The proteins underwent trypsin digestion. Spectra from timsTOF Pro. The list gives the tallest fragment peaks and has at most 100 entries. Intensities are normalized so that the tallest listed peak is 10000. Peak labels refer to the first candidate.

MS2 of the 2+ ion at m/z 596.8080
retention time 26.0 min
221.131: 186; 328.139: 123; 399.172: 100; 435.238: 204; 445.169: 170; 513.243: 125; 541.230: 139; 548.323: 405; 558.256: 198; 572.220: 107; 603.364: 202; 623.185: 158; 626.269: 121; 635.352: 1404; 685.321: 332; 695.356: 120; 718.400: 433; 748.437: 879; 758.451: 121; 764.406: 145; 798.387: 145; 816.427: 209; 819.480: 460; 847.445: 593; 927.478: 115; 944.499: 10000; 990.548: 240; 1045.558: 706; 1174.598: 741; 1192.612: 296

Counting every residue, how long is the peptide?
It has 11 residues.

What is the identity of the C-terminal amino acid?
R = arginine.

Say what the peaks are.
{"435.24": "y3 +PYR", "548.32": "y4 +L", "635.35": "y5 +S", "748.44": "y6 +L", "819.48": "y7 +A", "990.55": "y9 +GN", "445.17": "b5", "558.26": "b6 +L", "541.23": "b6-17", "1192.61": "parent"}

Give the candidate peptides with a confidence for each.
{"DSGNALSLPYR": "confident"}